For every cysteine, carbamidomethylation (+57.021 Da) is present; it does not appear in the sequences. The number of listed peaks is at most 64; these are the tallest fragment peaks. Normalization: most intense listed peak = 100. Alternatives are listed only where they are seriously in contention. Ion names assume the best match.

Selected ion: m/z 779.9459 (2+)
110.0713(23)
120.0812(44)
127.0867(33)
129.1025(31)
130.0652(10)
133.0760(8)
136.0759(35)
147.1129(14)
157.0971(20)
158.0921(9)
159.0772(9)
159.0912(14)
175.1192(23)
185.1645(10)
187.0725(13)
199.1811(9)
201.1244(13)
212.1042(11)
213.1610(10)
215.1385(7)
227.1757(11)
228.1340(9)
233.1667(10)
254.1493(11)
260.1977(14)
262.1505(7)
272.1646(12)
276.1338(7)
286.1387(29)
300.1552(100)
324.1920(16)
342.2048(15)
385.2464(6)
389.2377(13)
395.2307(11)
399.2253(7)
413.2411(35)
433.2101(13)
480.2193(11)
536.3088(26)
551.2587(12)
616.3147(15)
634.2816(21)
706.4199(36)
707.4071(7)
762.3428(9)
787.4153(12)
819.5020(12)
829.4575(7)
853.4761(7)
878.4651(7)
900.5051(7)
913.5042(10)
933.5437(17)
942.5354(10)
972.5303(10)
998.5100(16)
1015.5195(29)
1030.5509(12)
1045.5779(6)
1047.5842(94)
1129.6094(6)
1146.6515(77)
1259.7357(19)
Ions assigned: 120.0812: imm F, 129.1025: y1-H2O+, 147.1129: y1+, 159.0772: a2+, 185.1645: int LV-CO, 187.0725: b2+, 199.1811: int IL-CO, 213.1610: int LV, 227.1757: int IL, 228.1340: int NL, 260.1977: y2+, 272.1646: a3+, 300.1552: b3+, 342.2048: int DIL, 385.2464: a4+, 389.2377: y3+, 395.2307: b4-H2O+, 413.2411: b4+, 536.3088: y4+, 706.4199: y6+, 819.5020: y7+, 853.4761: b8+, 933.5437: y8+, 1030.5509: y9-NH3+, 1047.5842: y9+, 1146.6515: y10+, 1259.7357: y11+
Potential peptides:
#1 ADILVNNLGIFELK (prob. 0.99)
Mods: none
Elemental formula: C72H119N17O21
Theoretical neutral mass: 1557.8766 Da
Precursor mass error: +0.4 ppm
Explained intensity: 57%
Bond coverage: 11 of 13
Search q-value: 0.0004
Order taken from the database: A1-D2, G9-I10

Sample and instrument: Species of origin: Pseudomonas aeruginosa BWHPSA046. Sample details: strain: PAO1; material: total cell lysate; extract: streptavidin enrichment of desthiobiotin-clicked proteins. Digest: trypsin. Spectra were acquired on Q Exactive Plus. Peaks come from MaxQuant's processed lists, in which most multiply charged fragments are given as 1+.